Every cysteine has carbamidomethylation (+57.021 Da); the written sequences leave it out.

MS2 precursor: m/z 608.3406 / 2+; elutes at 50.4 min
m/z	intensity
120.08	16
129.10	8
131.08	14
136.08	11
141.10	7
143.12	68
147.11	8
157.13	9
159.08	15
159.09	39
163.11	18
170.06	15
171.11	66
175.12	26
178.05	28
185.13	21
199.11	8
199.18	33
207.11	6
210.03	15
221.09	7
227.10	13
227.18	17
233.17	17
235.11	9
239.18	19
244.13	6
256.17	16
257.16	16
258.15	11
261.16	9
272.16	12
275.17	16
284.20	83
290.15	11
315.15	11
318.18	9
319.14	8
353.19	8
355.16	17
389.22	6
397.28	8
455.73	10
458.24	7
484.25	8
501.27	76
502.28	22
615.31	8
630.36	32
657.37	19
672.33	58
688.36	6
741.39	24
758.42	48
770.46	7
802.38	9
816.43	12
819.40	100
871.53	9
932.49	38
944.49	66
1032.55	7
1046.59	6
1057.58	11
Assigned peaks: y1 147.11; y2 275.17; y4 501.27; y5 615.31; y6 672.33; y7 819.40; y8 932.49; b2 171.11; b3 284.20; b4 397.28; y1-18 129.10; y2-17 258.15; y7-17 802.38; a2 143.12; int. PE-28 199.11; int. IL-28 199.18; int. PE 227.10; int. IL 227.18; int. LF-28 233.17; int. LF 261.16; int. LFG 318.18; int. FGN 319.14; int. PEQ 355.16; immonium F 120.08
Call: GILLFGNPEQK
Assignment confidence: very high
Mods: none | Theoretical neutral mass: 1214.6659 Da | Precursor mass error: +0.6 ppm | Cleavages seen: 8 of 10 | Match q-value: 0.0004 | Measured neutral mass: 1214.667 Da

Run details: Digestion protease: trypsin. Which instrument and fragmentation? Q Exactive and HCD.